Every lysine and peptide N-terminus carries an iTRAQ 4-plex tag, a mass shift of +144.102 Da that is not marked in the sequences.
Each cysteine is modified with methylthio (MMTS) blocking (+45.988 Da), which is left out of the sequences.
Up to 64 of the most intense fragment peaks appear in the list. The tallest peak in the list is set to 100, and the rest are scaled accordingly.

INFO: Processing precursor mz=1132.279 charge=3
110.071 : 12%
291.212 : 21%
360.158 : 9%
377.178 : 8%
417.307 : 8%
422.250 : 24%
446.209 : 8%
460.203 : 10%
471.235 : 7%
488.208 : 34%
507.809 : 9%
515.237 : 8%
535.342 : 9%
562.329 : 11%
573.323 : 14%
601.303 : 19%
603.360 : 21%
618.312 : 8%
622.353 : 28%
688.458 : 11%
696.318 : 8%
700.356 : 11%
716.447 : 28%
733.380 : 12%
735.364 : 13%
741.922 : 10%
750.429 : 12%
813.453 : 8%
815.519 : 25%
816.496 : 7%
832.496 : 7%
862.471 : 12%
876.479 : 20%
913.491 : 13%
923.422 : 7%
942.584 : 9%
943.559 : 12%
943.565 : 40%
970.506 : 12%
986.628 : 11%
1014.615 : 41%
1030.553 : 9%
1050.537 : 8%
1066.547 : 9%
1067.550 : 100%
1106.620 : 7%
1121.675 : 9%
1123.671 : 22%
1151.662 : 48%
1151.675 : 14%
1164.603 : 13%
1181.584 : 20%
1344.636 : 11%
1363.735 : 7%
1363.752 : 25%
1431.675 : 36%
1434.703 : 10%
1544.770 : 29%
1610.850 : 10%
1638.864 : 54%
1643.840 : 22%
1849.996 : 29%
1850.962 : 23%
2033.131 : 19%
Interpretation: KGELVQAHPDFQIVISYNPGYQSLMK - 0.65; else KGELVQAHPDFQLVISYNPGYQSLMK - 0.30
Fragment annotation for the leading candidate:
1067.550	y8
1638.864	b12
1014.615	b7
943.565	b6
1431.675	y11
488.208	PDFQ internal
1544.770	y12
716.447	b4
1363.752	b10
815.519	b5
422.250	y2
1123.671	a8
1643.840	y13
603.360	b3
291.212	y1
1181.584	y9
876.479	b13++
2033.131	b16-H2O
1151.675	b8
913.491	y6
1164.603	y9-NH3
110.071	imm(H)
970.506	y7
750.429	y5
1344.636	y10
700.356	PDFQIV internal
688.458	a4
507.809	b7++
535.342	y3
1050.537	y8-NH3
417.307	b1

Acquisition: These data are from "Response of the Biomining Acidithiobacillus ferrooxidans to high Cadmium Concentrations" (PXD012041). The specimen is from Acidithiobacillus ferrooxidans ATCC 53993. Recorded for this sample: strain: ATCC 53993; material: cells; itraq mix: control (114), adapted to 100 mM CdSO4 (115), 60 min shock in 75 mM CdSO4 (116). Digestion was done with trypsin. MS/MS acquired on TripleTOF 5600.